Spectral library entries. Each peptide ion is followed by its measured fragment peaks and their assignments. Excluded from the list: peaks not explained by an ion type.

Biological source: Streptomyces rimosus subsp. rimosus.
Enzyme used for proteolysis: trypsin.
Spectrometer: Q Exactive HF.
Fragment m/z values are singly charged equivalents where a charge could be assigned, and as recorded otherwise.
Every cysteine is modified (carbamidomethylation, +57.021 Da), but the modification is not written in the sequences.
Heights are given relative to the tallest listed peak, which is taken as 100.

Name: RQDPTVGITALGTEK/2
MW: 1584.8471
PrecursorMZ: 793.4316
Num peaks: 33
129.10 4 y1-H2O
130.09 3 y1-NH3
147.11 6 y1
258.15 4 y2-H2O
276.15 3 y2
285.17 1 b2
377.20 4 y3
400.19 32 b3
416.21 2 y4-H2O
434.23 9 y4
547.31 5 y5
598.29 1 b5
618.35 3 y6
697.37 4 b6
719.39 3 y7
754.39 3 b7
839.47 2 a8
867.47 4 b8
889.50 3 y9
950.51 7 b9-H2O
968.52 6 b9
1011.56 3 a10
1021.55 7 b10-H2O
1039.56 10 b10
1124.64 3 a11
1152.64 8 b11
1168.66 1 y12-H2O
1186.67 13 y12
1209.66 4 b12
1310.71 3 b13
1411.75 1 y14-H2O
1439.75 3 b14
1585.86 100 parent
Confidence: high, 99%

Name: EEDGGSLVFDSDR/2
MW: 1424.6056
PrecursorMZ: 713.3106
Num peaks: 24
102.06 15 a1
120.08 4 F immonium
158.09 5 y1-NH3
173.13 6 internal SL-CO
175.12 53 y1
201.12 8 internal SL
230.08 5 internal DGG
231.10 31 a2
241.08 31 b2-H2O
258.15 13 internal GSL
259.09 12 b2
356.11 15 b3-H2O
377.18 44 y3
413.13 12 b4-H2O
470.15 17 b5-H2O
492.21 25 y4
557.19 15 b6-H2O
639.28 100 y5
738.34 80 y6
851.43 49 y7
938.45 27 y8
995.48 24 y9
1052.51 36 y10
1167.53 50 y11
Confidence: high, 99%